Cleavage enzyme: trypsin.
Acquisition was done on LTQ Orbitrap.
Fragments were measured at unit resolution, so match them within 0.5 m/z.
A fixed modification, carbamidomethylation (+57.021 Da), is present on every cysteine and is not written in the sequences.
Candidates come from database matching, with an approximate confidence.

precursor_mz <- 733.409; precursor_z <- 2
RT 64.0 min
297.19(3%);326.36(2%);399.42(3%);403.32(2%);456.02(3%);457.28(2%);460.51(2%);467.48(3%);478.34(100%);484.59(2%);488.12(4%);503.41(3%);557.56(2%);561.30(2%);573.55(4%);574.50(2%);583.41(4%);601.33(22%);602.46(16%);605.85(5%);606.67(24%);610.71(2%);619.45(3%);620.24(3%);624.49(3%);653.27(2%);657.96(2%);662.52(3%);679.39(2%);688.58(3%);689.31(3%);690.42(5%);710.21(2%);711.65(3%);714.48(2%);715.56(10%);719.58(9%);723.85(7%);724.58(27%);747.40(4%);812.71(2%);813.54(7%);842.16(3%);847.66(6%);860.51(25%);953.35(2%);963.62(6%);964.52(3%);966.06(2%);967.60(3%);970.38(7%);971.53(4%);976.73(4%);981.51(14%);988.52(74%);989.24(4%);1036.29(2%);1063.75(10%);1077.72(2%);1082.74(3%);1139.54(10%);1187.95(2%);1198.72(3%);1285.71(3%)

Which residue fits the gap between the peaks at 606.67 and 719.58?
The gap equals 112.91 and corresponds to leucine or isoleucine (L/I), which has a residue mass of 113.08.

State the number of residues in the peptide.
It has 13 residues.

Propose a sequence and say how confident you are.
AAFLSEQLQPLSR[Label:13C(6)] (very high)

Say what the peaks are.
y4 478.34 | y5 606.67 | y6 719.58 | y7 847.66 | y8 976.73 | y9 1063.75 | y11^2 662.52 | b4 403.32 | b6 619.45 | b7 747.40 | b8 860.51 | b9 988.52 | b11 1198.72 | b12 1285.71 | y4-H2O 460.51 | b6-H2O 601.33 | p-H2O^2 724.58

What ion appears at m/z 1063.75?
The signal at m/z 1063.75 corresponds to y9, namely the last 9 residues (SEQLQPLSR), charge 1+.

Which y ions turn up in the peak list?
y4, y5, y6, y7, y8, y9 and y11.

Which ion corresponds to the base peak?
That peak, m/z 478.34, is y4: the last 4 residues (PLSR), charge 1+.

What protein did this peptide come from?
Integrin alpha-3 (Itga3, Q62470), residues 630 to 642.